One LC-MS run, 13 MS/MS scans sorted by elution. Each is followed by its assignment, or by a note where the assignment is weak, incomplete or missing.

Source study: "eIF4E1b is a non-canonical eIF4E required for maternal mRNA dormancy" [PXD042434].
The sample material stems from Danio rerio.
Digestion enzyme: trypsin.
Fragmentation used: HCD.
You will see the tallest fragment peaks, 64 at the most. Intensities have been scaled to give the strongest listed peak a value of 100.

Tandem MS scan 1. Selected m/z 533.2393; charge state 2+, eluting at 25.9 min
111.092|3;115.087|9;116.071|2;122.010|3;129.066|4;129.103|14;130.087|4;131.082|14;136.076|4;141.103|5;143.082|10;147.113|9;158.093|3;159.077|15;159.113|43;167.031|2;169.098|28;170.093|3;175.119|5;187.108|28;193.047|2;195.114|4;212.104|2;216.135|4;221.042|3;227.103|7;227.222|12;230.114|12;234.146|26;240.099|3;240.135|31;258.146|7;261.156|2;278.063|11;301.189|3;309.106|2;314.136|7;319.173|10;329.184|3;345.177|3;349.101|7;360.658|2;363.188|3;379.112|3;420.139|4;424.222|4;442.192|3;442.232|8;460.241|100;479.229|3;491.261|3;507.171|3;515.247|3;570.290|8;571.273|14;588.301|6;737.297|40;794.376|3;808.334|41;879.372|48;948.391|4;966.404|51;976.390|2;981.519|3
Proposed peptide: VSAAC[+45.9877]QPESK
Reliability: good
Species: Danio rerio
Interpreted peaks: y4 (460.241), y9 (966.404), y8 (879.372), a2 (159.113), y7 (808.334), y6 (737.297), b3-18 (240.135), b2 (187.108), b2-18 (169.098), y2 (234.146), int SA (159.077), int SA-28 (131.082), y5-17 (571.273), y1-18 (129.103), int SAA (230.114), int C[+45.9877]Q (278.063), int AA (143.082), int AA-28 (115.087), y1 (147.113), y4-18 (442.232), y5-18 (570.290), b3 (258.146), int PE (227.103), int PES (314.136), int AC[+45.9877]Q (349.101), y5 (588.301), y1-17 (130.087), y9-18 (948.391), y2-18 (216.135), int AAC[+45.9877]Q (420.139), b4 (329.184), int QPES (442.192), int SAAC[+45.9877] (379.112), int AC[+45.9877] (221.042), y3-18 (345.177), y3 (363.188), a4 (301.189), int AC[+45.9877]-28 (193.047), int SAA-18 (212.104)

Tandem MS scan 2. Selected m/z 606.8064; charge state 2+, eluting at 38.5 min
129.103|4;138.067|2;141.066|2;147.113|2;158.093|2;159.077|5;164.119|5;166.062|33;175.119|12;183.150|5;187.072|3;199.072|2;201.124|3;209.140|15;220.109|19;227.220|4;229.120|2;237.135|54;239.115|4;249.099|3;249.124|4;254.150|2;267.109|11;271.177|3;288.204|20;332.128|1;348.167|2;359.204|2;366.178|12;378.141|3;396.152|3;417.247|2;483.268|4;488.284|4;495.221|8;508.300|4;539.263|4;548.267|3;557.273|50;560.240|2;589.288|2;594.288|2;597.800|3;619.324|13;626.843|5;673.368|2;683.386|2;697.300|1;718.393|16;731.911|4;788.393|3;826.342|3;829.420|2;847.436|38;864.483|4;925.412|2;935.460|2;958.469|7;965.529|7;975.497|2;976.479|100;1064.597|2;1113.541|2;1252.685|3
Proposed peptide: VHEQ(deam)VMAEIR
Reliability: firm
Precursor mass error: +1.1 ppm | Species: Danio rerio | Order taken from the database: none
Interpreted peaks: y8 (976.479), b2 (237.135), y9^2+ (557.273), y7 (847.436), y2 (288.204), y6 (718.393), a2 (209.140), y5 (619.324), b3 (366.178), y1 (175.119), int HE (267.109), b4 (495.221), y8-18 (958.469), y4 (488.284), int HE-28 (239.115), int HEQ(deam) (396.152), int HE-18 (249.099), int HEQ(deam)-18 (378.141), y2-17 (271.177), int Q(deam)V-28 (201.124), y9-18^2+ (548.267), precursor-18^2+ (597.800), b5 (594.288), y7-18 (829.420), y9 (1113.541), y1-17 (158.093), b3-18 (348.167), y3 (417.247), b8 (925.412), int Q(deam)V (229.120), int MAE (332.128)

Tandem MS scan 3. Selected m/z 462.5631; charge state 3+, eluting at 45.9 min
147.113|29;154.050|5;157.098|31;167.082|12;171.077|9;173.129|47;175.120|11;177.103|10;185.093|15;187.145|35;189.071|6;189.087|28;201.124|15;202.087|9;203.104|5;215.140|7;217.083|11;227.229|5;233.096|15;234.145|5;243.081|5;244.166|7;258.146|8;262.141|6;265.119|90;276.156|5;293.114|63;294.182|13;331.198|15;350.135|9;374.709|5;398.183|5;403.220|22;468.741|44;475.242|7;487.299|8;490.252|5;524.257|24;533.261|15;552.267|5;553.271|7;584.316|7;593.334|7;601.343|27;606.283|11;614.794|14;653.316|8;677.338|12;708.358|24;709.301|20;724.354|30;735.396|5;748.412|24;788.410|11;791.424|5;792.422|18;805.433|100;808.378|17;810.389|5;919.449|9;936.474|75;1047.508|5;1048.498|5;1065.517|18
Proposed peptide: GVYEMGFNRPSK selected as M+1
Reliability: firm
Species: Danio rerio | Order taken from the database: G1-V2
Interpreted peaks: y7 (805.433), int YE-28 (265.119), y8 (936.474), int YE (293.114), y8^2+ (468.741), b2 (157.098), y1 (147.113), y5 (601.343), y9-18^2+ (524.257), y6 (748.412), y7^2+ (403.220), y9 (1065.517), y9^2+ (533.261), y3 (331.198), int PS (185.093), y10^2+ (614.794), int PS-18 (167.082), y7-17 (788.410), y10-17^2+ (606.283), y8-17 (919.449), y4 (487.299), y5-17 (584.316), int GFNR (475.242), int MG (189.071), y2 (234.145), y9-18 (1047.508), y6^2+ (374.709), y9-17 (1048.498)

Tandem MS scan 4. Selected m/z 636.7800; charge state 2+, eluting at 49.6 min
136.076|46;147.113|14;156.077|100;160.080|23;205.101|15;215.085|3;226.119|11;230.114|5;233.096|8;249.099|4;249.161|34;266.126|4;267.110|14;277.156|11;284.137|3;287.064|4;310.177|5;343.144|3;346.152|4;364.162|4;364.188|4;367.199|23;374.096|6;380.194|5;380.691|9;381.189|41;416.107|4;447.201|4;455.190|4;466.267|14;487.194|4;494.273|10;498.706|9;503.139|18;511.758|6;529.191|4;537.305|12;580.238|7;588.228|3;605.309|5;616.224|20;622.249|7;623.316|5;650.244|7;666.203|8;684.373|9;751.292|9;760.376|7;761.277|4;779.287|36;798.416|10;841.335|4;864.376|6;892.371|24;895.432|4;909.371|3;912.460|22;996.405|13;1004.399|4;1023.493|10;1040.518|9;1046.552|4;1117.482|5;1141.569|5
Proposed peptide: LYSC[+45.9877]HELPQH
Reliability: good
Interpreted peaks: y1 (156.077), immonium Y (136.076), y3 (381.189), b6 (779.287), a2 (249.161), b7 (892.371), int SC[+45.9877]HE (503.139), y2-17 (267.110), y8 (996.405), int PQ (226.119), b2 (277.156), y4 (494.273), y6^2+ (380.691), a6 (751.292), y8^2+ (498.706), b5 (650.244), a5 (622.249), y9^2+ (580.238), y6 (760.376), a7 (864.376), int SC[+45.9877]H (374.096), y5 (623.316), b9 (1117.482), int HEL (380.194), y5-18 (605.309), int C[+45.9877]HE (416.107), y3-17 (364.162), b3 (364.188), y2-18 (266.126), int C[+45.9877]HEL (529.191), y7^2+ (455.190), int C[+45.9877]H (287.064), b6-18 (761.277), y7 (909.371), y2 (284.137)

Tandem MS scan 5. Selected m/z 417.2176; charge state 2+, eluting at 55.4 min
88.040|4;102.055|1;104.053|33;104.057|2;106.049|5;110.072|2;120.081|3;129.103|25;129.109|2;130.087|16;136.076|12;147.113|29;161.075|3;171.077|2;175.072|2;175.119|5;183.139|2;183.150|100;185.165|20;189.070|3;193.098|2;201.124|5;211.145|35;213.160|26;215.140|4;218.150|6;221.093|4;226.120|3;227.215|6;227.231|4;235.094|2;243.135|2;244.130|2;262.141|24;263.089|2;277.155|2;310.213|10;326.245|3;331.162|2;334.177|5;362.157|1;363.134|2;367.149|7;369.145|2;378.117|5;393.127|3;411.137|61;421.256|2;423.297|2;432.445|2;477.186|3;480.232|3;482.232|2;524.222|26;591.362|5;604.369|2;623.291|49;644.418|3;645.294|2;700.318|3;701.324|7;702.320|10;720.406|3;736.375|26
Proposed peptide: PIVIC[+45.9877]DK
Reliability: good
Species: Danio rerio
Interpreted peaks: a2 (183.150), y3 (411.137), y5 (623.291), b2 (211.145), y1 (147.113), y4 (524.222), y6 (736.375), int IV (213.160), y1-18 (129.103), y2 (262.141), int IV-28 (185.165), y1-17 (130.087), b3 (310.213), int IC[+45.9877]D (378.117), immonium D (88.040), y3-18 (393.127), int VIC[+45.9877]D (477.186), int IVI (326.245), int IC[+45.9877] (263.089), y2-18 (244.130), b4 (423.297), int IC[+45.9877]-28 (235.094), int VIC[+45.9877] (362.157)

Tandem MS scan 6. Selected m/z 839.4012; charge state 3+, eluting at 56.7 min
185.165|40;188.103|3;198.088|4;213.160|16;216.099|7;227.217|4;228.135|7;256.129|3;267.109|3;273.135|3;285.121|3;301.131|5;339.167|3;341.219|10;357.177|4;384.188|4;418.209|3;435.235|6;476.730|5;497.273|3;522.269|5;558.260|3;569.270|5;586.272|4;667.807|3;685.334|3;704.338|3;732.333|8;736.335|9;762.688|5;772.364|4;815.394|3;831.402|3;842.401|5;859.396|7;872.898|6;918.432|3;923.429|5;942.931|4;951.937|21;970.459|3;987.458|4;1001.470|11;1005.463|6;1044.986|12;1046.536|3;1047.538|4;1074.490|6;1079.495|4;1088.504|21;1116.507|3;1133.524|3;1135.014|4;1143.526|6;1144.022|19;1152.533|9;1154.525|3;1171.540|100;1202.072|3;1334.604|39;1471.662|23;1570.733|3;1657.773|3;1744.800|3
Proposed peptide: IVQSSVGTSSVHYPSQSSYSPYR
Reliability: good
Precursor mass error: -6.4 ppm | Species: Danio rerio | Order taken from the database: P21-R23
Interpreted peaks: y10 (1171.540), a2 (185.165), y11 (1334.604), y12 (1471.662), y17^2+ (951.937), y20^2+ (1088.504), y21-17^2+ (1144.022), b2 (213.160), y19^2+ (1044.986), y18^2+ (1001.470), b3 (341.219), y12^2+ (736.335), y21^2+ (1152.533), y7 (859.396), int QS (216.099), int VQ (228.135), y21-18^2+ (1143.526), y3 (435.235), y15^2+ (872.898), y9 (1074.490), int HY (301.131), y16^2+ (923.429), y4 (522.269), y10^2+ (586.272), y6 (772.364), y8 (987.458), y17-18^2+ (942.931), y20-18^2+ (1079.495), int QS-18 (198.088), y11^2+ (667.807), y13 (1570.733), y3-17 (418.209), y14 (1657.773), int HY-28 (273.135), int QS-28 (188.103), y5 (685.334), y22^2+ (1202.072), b5-18 (497.273), y15 (1744.800)

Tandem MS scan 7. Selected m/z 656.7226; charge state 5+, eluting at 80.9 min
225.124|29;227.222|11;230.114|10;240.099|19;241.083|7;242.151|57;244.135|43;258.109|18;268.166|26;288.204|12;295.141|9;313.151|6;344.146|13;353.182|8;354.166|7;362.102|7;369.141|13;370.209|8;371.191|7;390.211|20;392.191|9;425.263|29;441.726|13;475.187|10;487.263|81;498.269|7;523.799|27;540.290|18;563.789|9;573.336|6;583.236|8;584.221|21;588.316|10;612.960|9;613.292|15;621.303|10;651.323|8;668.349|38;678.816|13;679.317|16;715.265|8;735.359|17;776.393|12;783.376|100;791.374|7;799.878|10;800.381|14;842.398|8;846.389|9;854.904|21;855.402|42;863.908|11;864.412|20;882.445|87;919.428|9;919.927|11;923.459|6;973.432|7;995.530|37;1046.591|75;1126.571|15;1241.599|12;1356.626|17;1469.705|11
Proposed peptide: SIHEKSWSPLPDSYSQTPGGTVFSTTPGGTR selected as M+2
Reliability: tentative
Interpreted peaks: y5 (487.263), y5^2+ (244.135), y4 (390.211), y8 (776.393), y6 (588.316), y9 (923.459)

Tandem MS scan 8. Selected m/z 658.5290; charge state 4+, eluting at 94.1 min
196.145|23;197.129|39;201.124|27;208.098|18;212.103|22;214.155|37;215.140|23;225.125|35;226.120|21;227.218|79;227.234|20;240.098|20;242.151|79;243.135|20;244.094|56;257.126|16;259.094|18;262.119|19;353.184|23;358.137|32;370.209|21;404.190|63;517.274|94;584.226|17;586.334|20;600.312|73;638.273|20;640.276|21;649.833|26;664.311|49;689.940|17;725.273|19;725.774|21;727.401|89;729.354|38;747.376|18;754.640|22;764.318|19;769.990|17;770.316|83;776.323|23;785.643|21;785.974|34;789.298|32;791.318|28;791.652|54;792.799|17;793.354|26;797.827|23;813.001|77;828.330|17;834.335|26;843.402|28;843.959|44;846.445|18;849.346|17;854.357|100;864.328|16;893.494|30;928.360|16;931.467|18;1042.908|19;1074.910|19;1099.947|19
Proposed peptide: IQQLEEELEEEQGNMEM(ox)LNDR with a calcium ion in place of two protons (+37.947 Da) (unlocalised)
Reliability: tentative
Interpreted peaks: y4 (517.274), b2 (242.151), y5-64 (600.312), y3 (404.190), y5 (664.311), y6-64 (729.354), a2 (214.155), b2-17 (225.125), y6 (793.354), b3-17 (353.184), y6-17 (776.323), b3 (370.209), y17^2+ (1074.910), y17-64^2+ (1042.908)

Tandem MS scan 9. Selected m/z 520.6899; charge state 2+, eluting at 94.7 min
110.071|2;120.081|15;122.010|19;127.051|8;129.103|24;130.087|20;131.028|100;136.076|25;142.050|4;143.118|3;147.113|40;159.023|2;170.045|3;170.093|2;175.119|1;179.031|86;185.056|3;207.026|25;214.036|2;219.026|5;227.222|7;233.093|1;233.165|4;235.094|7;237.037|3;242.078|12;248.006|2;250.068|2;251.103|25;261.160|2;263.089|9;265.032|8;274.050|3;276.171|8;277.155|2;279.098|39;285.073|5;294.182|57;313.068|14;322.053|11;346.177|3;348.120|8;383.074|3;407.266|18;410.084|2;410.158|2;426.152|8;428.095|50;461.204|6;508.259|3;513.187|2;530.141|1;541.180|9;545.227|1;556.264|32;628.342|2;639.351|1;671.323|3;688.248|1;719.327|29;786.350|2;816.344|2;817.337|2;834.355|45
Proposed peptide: GC[+45.9877]DYC[+45.9877]LFK
Reliability: good
Species: Danio rerio
Interpreted peaks: a2 (179.031), y2 (294.182), int C[+45.9877]DY (428.095), y6 (834.355), y1 (147.113), int DY (279.098), y4 (556.264), y5 (719.327), immonium Y (136.076), b2 (207.026), int DY-28 (251.103), y1-18 (129.103), y1-17 (130.087), y3 (407.266), immonium F (120.081), int YC[+45.9877] (313.068), b3 (322.053), int C[+45.9877]L (263.089), int DYC[+45.9877]L (541.180), int YC[+45.9877]L (426.152), y2-18 (276.171), int C[+45.9877]D (265.032), int C[+45.9877]L-28 (235.094), int YC[+45.9877]-28 (285.073), int LF-28 (233.165), int C[+45.9877]D-28 (237.037), y6-18 (816.344), int LF (261.160), y2-17 (277.155), int C[+45.9877]LF (410.158)

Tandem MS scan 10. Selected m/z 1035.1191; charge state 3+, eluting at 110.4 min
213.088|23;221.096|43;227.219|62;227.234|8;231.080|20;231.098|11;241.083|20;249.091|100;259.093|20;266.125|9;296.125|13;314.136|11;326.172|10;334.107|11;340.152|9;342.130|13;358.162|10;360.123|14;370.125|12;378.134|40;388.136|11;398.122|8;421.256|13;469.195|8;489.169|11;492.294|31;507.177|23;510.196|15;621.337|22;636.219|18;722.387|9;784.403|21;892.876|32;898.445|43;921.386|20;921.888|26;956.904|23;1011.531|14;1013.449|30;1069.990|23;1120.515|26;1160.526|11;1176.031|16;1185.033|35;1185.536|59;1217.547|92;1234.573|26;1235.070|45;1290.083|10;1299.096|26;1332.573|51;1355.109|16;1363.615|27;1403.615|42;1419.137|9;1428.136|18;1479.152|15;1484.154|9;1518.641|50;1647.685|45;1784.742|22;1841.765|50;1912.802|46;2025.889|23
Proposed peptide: M[+15.9949]TEEEVETLLAGHEDAN[+0.9840]GC[+45.9877]INYEAFVR
Reliability: good
Interpreted peaks: b2 (249.091), y10 (1217.547), y21^2+ isotope (1185.536), y11 (1332.573), y13 (1518.641), y16 (1841.765), y17 (1912.802), y22^2+ isotope (1235.070), y14 (1647.685), a2 (221.096), y7 (898.445), y12 (1403.615), b3 (378.134), y21^2+ (1185.033), y15^2+ (892.876), y4 (492.294), y18^2+ (1013.449), y24^2+ (1363.615), y20^2+ (1120.515), y16^2+ isotope (921.888), y23^2+ (1299.096), y22^2+ (1234.573), y18 (2025.889), y17^2+ (956.904), y19^2+ (1069.990), int TE-18 (213.088), b4 (507.177), y5 (621.337), y15 (1784.742), y6 (784.403), int EE-18 (241.083), int EE (259.093), y16^2+ (921.386), b2-18 (231.080), b5 (636.219), y25^2+ (1428.136), y21-18^2+ (1176.031), y24-17^2+ (1355.109), y8 (1011.531), b3-18 (360.123), y3 (421.256), int EEE-18 (370.125), y9 (1160.526), int EEE (388.136), int TE (231.098), b3-64 (314.136), b4-18 (489.169), int EEV (358.162), y23-18^2+ (1290.083), y25-18^2+ (1419.137), int AGH (266.125), int EEV-18 (340.152)

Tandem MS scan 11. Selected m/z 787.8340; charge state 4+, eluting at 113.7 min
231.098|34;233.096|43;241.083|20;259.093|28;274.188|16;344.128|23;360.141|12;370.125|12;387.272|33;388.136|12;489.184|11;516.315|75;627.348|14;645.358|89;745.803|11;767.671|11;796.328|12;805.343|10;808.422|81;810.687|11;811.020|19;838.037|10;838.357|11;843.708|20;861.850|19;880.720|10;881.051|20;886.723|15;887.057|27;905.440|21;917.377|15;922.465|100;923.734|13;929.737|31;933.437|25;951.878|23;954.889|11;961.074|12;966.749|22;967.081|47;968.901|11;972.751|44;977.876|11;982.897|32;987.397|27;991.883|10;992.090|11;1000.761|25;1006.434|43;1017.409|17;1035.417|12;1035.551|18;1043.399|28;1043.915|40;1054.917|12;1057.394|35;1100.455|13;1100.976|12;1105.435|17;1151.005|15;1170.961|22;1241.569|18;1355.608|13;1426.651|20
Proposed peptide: MTEEEVETLLAGHEDANGC(mmts)INYEELVR with a calcium ion in place of two protons (+37.947 Da) (unlocalised)
Reliability: tentative
Interpreted peaks: y7 (922.465), y5 (645.358), y6 (808.422), y4 (516.315), y25^3+ (972.751), y26^3+ (1006.434), b2 (233.096), b19^2+ (1057.394), int TE (231.098), y3 (387.272), b18^2+ (982.897), y24^3+ (929.737), int EE (259.093), y17^2+ (987.397), y23^3+ isotope (887.057), y16^2+ (951.878), b3-18 (344.128), b21^2+ (1170.961), y7-17 (905.440), int EE-18 (241.083), y12 (1426.651), y22^3+ (843.708), y21^3+ isotope (811.020), b15^2+ (861.850), y8 (1035.551), y10 (1241.569), b20-17^2+ (1105.435), y2 (274.188), y23^3+ (886.723), y20^2+ (1151.005), y5-18 (627.348), y11 (1355.608), int EEE (388.136), int TEE (360.141), int EEE-18 (370.125), y18-17^2+ (1035.417), y20^3+ (767.671), int TEEE (489.184), y21^3+ (810.687)

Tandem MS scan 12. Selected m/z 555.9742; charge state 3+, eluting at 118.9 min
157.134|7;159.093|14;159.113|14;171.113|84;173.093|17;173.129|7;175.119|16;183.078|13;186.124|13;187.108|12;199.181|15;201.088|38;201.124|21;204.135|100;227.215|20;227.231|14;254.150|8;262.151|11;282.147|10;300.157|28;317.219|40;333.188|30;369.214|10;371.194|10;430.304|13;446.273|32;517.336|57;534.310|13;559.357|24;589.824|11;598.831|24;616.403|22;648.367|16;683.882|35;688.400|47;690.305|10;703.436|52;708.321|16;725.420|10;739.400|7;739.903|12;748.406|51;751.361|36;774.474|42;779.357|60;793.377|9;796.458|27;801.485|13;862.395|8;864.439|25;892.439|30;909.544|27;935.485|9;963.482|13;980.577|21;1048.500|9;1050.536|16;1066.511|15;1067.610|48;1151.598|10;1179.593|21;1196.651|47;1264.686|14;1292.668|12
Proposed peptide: no confident match

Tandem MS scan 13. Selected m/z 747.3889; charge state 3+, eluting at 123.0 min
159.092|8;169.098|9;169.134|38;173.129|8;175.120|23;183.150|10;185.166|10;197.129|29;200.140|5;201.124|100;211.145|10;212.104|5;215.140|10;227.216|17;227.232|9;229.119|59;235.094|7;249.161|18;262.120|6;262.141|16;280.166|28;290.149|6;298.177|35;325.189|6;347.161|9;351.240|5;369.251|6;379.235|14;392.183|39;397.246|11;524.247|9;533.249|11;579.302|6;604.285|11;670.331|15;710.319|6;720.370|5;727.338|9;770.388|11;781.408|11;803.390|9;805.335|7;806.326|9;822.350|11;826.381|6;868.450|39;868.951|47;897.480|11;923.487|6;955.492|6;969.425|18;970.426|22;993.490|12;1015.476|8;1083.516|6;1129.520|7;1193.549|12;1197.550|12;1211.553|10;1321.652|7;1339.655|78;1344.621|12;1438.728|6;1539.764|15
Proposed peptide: DIYLPVTVPINPDGTFTIDK plus a sodium ion in place of a proton (+21.982 Da), site not determined
Reliability: good
Species: Danio rerio
Interpreted peaks: a2 (201.124), y12 (1339.655), b2 (229.119), y16^2+ isotope (868.951), b3 (392.183), y16^2+ (868.450), int PVT (298.177), int PVT-18 (280.166), y2 (262.141), y14 (1539.764), y12^2+ (670.331), y14^2+ (770.388), int PVTV (397.246), y7 (781.408), y9 (1015.476), y12-18 (1321.652), y10 (1129.520), int PIN (325.189), y13 (1438.728)